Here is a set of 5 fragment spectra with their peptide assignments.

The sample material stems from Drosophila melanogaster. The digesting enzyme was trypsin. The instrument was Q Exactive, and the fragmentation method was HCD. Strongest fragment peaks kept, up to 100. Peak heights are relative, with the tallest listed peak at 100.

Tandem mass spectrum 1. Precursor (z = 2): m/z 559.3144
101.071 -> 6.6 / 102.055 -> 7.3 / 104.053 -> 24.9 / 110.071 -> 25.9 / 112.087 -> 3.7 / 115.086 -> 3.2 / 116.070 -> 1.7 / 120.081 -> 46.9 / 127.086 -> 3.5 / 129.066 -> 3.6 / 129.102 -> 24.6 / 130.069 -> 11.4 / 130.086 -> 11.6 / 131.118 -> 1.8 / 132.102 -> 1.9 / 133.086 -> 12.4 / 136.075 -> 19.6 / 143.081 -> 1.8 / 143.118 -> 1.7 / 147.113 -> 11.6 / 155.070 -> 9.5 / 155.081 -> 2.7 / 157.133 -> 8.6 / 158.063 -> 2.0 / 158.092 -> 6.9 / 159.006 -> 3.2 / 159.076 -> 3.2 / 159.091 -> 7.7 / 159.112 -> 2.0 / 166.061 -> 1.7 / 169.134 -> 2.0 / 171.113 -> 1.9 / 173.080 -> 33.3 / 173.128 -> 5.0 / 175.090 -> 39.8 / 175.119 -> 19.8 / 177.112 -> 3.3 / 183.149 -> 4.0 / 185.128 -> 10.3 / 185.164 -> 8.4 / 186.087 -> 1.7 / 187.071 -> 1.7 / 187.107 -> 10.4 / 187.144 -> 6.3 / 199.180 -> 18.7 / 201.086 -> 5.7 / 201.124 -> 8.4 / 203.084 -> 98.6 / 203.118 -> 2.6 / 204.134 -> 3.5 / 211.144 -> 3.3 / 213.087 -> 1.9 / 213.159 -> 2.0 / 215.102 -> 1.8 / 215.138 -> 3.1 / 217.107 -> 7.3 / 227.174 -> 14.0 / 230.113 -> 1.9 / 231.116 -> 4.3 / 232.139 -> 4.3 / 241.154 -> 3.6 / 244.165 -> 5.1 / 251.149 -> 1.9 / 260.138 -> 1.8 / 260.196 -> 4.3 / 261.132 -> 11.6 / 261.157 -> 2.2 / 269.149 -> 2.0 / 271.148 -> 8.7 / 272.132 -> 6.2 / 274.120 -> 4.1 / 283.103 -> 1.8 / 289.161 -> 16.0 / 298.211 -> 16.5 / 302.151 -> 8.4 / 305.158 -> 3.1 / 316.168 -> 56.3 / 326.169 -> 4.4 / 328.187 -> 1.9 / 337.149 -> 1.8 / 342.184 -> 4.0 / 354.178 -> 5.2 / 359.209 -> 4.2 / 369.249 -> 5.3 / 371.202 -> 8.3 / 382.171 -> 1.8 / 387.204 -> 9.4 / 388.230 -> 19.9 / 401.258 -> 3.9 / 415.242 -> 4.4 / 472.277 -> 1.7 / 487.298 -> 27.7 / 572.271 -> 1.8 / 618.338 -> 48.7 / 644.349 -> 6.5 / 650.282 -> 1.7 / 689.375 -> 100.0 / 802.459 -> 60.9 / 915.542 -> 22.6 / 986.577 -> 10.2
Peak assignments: 175.119 y1+ +R; 232.139 y2+ +G; 289.161 y3+ +G; 388.230 y4+ +V; 487.298 y5+ +V; 618.338 y6+ +M; 689.375 y7+ +A; 802.459 y8+ +L; 915.542 y9+ +L; 986.577 y10+ +A; 203.084 b2+ +MA; 316.168 b3+ +L; 158.092 y1-NH3+; 272.132 y3-NH3+; 371.202 y4-NH3+; 175.090 a2+; 157.133 int(AL-CO); 185.128 int(AL); 199.180 int(LL-CO); 227.174 int(LL); 231.116 int(MV); 298.211 int(ALL); 302.151 int(AMV); 369.249 int(ALLA); 387.204 int(MVVG); 104.053 imm. M; 112.087 imm. R-NH3
Candidate sequences:
1) MALLAMVVGGR | confident, 99%
Mods: none
Calculated monoisotopic mass: 1116.6148 Da
Precursor mass error: -0.5 ppm
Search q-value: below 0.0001
Measured neutral mass: 1116.614 Da

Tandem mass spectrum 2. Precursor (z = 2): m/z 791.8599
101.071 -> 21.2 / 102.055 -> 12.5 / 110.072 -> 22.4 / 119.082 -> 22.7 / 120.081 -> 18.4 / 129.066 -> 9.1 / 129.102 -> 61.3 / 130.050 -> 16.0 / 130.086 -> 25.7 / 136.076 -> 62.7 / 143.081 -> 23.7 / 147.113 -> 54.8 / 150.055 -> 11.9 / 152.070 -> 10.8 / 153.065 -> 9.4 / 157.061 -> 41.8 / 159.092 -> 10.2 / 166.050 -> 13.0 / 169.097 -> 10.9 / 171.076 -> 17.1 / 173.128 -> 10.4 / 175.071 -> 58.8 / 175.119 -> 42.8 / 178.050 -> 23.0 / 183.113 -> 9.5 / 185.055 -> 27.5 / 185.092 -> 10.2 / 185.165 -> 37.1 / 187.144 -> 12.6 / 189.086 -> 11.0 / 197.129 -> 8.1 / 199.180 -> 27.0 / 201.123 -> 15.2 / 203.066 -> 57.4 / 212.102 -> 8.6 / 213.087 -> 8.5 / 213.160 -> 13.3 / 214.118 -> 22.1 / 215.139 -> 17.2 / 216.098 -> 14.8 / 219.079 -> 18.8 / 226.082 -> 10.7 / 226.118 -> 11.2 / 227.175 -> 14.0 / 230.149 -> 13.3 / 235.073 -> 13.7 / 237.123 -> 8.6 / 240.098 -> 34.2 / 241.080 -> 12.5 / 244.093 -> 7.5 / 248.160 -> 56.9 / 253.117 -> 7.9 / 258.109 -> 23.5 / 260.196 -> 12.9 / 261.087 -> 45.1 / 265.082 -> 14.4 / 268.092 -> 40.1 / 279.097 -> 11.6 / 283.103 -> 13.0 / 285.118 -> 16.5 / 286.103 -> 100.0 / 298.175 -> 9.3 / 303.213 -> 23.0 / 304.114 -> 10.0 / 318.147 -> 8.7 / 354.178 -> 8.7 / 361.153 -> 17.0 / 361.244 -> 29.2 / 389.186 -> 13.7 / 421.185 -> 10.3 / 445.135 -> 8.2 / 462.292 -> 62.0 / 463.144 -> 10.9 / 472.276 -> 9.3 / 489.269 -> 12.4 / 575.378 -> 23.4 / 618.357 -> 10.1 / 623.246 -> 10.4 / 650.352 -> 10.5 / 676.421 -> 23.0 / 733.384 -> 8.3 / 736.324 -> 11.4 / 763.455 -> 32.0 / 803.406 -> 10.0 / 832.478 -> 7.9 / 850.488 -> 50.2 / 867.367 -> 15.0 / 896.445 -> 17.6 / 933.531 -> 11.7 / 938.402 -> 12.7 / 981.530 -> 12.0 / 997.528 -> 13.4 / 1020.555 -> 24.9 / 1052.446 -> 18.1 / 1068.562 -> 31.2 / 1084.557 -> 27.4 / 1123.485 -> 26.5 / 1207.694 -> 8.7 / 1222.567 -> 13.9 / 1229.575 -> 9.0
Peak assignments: 175.119 y1+ +R; 421.185 y3+ +MD; 623.246 y5+ +SD; 736.324 y6+ +L; 867.367 y7+ +M; 938.402 y8+ +A; 1052.446 y9+ +N; 1123.485 y10+ +A; 143.081 b2+ +AA; 214.118 b3+ +A; 361.153 b4+ +M[+15.9949]
Candidate sequences:
1) AAAM[+15.9949]VANAMLSDMDR | fairly confident, 90%
Mods: oxidation on M4
Calculated monoisotopic mass: 1581.6949 Da
Precursor mass error: +6.5 ppm
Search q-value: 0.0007
Measured neutral mass: 1581.705 Da

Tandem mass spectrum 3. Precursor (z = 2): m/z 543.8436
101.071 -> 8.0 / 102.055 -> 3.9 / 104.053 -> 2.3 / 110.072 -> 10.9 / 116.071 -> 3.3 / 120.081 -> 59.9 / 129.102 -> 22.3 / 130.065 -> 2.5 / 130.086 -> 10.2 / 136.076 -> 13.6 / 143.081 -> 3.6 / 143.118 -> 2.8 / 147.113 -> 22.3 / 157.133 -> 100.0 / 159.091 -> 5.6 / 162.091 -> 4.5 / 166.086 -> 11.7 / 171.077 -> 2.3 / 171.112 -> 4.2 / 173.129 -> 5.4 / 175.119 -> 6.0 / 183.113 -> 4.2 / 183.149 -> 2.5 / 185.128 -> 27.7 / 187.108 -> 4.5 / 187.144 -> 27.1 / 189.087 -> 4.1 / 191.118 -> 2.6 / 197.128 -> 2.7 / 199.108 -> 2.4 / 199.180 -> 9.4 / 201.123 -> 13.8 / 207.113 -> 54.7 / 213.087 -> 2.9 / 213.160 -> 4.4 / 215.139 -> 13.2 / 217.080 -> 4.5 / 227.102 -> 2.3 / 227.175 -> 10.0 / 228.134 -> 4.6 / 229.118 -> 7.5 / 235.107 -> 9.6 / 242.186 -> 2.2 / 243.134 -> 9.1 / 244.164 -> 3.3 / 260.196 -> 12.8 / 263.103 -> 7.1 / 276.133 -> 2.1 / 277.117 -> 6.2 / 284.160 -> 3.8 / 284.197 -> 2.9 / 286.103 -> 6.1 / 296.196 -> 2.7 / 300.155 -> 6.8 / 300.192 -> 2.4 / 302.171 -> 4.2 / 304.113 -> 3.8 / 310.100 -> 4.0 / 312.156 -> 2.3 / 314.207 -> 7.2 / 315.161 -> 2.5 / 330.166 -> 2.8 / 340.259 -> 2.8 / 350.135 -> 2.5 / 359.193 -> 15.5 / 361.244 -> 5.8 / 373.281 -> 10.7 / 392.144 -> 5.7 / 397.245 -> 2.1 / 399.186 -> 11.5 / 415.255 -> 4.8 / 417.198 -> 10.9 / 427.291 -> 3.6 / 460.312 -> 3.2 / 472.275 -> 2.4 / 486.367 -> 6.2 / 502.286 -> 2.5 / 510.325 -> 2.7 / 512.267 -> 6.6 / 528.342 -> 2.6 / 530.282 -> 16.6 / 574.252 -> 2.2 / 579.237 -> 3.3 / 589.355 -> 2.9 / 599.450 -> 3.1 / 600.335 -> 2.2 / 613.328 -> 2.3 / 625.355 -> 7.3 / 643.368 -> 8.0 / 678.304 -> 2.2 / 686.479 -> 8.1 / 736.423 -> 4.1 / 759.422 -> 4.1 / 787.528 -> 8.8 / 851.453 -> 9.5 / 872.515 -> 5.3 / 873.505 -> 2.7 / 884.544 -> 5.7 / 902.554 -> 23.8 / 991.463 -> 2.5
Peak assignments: 147.113 y1+ +K; 260.196 y2+ +I; 373.281 y3+ +L; 486.367 y4+ +L; 599.450 y5+ +L; 686.479 y6+ +S; 787.528 y7+ +T; 902.554 y8+ +D; 185.128 b2+ +AL; 300.155 b3+ +D; 129.102 y1-H2O+; 130.086 y1-NH3+; 242.186 y2-H2O+; 884.544 y8-H2O+; 157.133 a2+; 284.160 int(TSL-H2O); 286.103 int(DTS-H2O); 296.196 int(SLL-H2O); 302.171 int(TSL); 304.113 int(DTS); 312.156 int(LDT-H2O); 314.207 int(SLL); 330.166 int(LDT); 340.259 int(LLL); 415.255 int(TSLL); 417.198 int(LDTS); 427.291 int(SLLL)
Candidate sequences:
1) ALDTSLLLIK | confident, 99%
Mods: none
Calculated monoisotopic mass: 1085.6696 Da
Precursor mass error: +2.8 ppm
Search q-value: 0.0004
Measured neutral mass: 1085.673 Da

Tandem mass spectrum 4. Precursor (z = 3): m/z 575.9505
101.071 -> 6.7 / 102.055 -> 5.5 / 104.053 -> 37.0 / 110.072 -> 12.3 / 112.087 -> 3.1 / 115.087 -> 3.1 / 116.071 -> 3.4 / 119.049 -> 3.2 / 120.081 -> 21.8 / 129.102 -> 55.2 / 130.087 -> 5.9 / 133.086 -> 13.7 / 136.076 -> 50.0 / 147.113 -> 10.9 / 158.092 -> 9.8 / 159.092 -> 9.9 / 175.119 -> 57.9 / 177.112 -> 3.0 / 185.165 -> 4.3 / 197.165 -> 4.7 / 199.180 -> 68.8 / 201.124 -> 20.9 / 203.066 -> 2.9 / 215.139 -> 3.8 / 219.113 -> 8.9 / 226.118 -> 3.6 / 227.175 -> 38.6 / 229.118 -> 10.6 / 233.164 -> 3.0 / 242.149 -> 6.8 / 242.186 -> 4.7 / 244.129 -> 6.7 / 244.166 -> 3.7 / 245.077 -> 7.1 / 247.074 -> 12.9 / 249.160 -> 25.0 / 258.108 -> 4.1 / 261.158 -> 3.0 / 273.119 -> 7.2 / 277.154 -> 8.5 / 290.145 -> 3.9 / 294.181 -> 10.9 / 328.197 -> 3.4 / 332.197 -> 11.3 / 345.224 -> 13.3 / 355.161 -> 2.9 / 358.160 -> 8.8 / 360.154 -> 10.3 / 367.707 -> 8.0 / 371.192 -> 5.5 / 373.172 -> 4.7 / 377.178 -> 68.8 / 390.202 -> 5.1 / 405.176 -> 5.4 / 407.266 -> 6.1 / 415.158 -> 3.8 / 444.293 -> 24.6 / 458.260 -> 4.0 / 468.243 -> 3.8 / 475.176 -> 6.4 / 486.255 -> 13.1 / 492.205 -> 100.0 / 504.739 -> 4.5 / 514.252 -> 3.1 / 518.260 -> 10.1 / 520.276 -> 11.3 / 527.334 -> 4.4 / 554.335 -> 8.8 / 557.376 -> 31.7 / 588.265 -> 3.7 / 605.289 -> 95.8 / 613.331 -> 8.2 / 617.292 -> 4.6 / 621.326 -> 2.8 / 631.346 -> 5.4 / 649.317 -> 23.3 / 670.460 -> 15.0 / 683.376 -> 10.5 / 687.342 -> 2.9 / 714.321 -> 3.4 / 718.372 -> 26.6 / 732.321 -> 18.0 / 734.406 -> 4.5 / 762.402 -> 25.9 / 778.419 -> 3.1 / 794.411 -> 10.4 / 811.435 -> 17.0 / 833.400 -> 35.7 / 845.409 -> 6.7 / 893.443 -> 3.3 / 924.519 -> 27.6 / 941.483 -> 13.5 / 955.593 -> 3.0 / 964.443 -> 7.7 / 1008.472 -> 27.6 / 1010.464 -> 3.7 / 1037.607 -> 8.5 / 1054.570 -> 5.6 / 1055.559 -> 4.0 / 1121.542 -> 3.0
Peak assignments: 175.119 y1+ +R; 290.145 y2+ +D; 377.178 y3+ +S; 492.205 y4+ +D; 605.289 y5+ +I; 718.372 y6+ +I; 833.400 y7+ +D; 964.443 y8+ +M; 277.154 b2+ +YL; 520.276 b4+ +KD; 649.317 b5+ +E; 762.402 b6+ +I; 893.443 b7+ +M; 1008.472 b8+ +D; 504.739 b8++; 158.092 y1-NH3+; 273.119 y2-NH3+; 360.154 y3-NH3+; 475.176 y4-NH3+; 588.265 y5-NH3+; 249.160 a2+; 621.326 a5+; 734.406 a6+; 199.180 int(II-CO); 201.124 int(DI-CO); 203.066 int(DS); 227.175 int(II); 229.118 int(DI); 242.186 int(LK); 244.129 int(KD); 245.077 int(DE); 247.074 int(MD); 355.161 int(KDE-H2O); 358.160 int(DEI); 373.172 int(KDE); 486.255 int(LKDE); 102.055 imm. E; 104.053 imm. M; 112.087 imm. R-NH3; 136.076 imm. Y
Candidate sequences:
1) YLKDEIMDIIDSDR | confident, 99%
Mods: none
Calculated monoisotopic mass: 1724.8291 Da
Precursor mass error: +0.3 ppm
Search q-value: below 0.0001
Measured neutral mass: 1724.830 Da

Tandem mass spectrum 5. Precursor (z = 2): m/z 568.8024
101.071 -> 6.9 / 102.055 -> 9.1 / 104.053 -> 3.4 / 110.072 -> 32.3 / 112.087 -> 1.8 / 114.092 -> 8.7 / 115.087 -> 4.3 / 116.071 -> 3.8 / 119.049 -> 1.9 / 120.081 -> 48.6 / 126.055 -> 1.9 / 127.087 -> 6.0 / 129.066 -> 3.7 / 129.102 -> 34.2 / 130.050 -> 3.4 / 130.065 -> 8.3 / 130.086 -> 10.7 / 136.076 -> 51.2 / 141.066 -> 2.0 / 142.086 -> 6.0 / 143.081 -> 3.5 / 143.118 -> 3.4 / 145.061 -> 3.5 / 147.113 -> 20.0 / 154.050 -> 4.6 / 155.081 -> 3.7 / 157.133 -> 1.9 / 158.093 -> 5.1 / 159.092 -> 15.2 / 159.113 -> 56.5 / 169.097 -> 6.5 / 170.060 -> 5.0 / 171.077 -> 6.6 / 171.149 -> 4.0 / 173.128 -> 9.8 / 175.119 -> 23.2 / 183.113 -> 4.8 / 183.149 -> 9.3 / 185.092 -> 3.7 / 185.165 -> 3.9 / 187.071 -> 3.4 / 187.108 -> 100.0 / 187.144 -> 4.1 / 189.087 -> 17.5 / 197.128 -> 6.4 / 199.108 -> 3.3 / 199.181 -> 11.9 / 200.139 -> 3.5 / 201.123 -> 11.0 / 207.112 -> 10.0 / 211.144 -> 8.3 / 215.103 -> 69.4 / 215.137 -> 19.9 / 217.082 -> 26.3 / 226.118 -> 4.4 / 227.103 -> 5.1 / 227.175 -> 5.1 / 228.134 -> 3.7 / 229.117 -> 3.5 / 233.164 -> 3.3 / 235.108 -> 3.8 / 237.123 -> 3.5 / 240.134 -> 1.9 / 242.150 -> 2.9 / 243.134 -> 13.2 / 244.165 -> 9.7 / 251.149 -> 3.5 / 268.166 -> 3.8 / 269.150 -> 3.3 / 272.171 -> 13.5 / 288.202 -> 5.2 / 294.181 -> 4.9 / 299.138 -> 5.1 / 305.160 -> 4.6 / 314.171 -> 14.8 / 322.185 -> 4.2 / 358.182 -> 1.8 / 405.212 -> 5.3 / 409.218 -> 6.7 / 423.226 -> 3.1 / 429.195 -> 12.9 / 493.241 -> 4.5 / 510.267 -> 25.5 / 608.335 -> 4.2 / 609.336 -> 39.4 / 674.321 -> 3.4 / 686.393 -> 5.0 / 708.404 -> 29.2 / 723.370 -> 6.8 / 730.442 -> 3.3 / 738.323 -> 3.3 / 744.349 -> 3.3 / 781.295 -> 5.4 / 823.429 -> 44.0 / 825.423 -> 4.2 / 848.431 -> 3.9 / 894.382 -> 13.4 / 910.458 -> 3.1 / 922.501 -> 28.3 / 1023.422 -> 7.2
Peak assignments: 175.119 y1+ +R; 322.185 y2+ +F; 409.218 y3+ +S; 510.267 y4+ +T; 609.336 y5+ +V; 708.404 y6+ +V; 823.429 y7+ +D; 922.501 y8+ +V; 215.103 b2+ +DV; 314.171 b3+ +V; 429.195 b4+ +D; 158.093 y1-NH3+; 305.160 y2-NH3+; 493.241 y4-NH3+; 187.108 a2+; 171.077 int(TS-H2O); 173.128 int(VT-CO); 183.113 int(VT-H2O); 189.087 int(TS); 201.123 int(VT); 207.112 int(SF-CO); 235.108 int(SF); 112.087 imm. R-NH3; 120.081 imm. F
Candidate sequences:
1) DVVDVVTSFR | confident, 99%
Mods: none
Calculated monoisotopic mass: 1135.5873 Da
Precursor mass error: +2.6 ppm
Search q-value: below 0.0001
Measured neutral mass: 1135.590 Da